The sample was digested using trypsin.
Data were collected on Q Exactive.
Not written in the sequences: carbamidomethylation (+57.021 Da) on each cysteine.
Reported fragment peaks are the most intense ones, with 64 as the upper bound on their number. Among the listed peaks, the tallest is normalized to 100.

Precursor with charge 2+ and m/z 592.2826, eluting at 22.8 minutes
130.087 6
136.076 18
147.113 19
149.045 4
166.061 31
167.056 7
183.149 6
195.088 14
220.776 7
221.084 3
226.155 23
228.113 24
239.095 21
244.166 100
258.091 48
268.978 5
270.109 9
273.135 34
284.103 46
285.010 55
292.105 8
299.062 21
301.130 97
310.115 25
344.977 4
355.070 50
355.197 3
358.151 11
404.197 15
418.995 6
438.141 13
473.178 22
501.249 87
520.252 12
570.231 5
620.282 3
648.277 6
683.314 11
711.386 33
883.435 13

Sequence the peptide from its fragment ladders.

Precursor m/z 592.2826 at 2+ works out to 1182.551 Da neutral mass.

y-ion series, C-terminus onward, starting at 19.018 (water plus a proton):
y1 147.113: +128.095 = K
y2 244.166: +97.053 = P
y3 404.197: +160.031 = C(+57.02)
y4 501.249: +97.052 = P
y6 711.386: +210.137 = a gap, perhaps L/I + P
y8 883.435: +172.049 = a gap, perhaps D + G
Taking the last y ion from MH+ leaves 300.12 = a gap, perhaps H + Y, or N + W

The b-ion series, read from the N-terminus, with a start of 1.007 (one proton):
b2 301.130: +300.123 = a gap, perhaps H + Y, or N + W
b3 358.151: +57.021 = G
b4 473.178: +115.027 = D
b5 570.231: +97.053 = P
b6 683.314: +113.083 = L/I

So far the sequence reads (300.123 Da)GDPLPCPK, with masses in place of the unread parts. Any L could be I.

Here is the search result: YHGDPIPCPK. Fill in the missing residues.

YH weighs 300.122, for the gap of 300.123.
Calculated mass 1182.549 Da; observed 1182.551 Da.

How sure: 99%
Fragment assignments: 147.113 -> y1, 244.166 -> y2, 404.197 -> y3, 501.249 -> y4, 711.386 -> y6, 883.435 -> y8, 301.130 -> b2, 358.151 -> b3, 473.178 -> b4, 570.231 -> b5, 683.314 -> b6, 130.087 -> y1-NH3, 226.155 -> y2-H2O, 273.135 -> a2, 195.088 -> int HG, 258.091 -> int PC, 270.109 -> int GDP, 310.115 -> int HGD, 136.076 -> immonium Y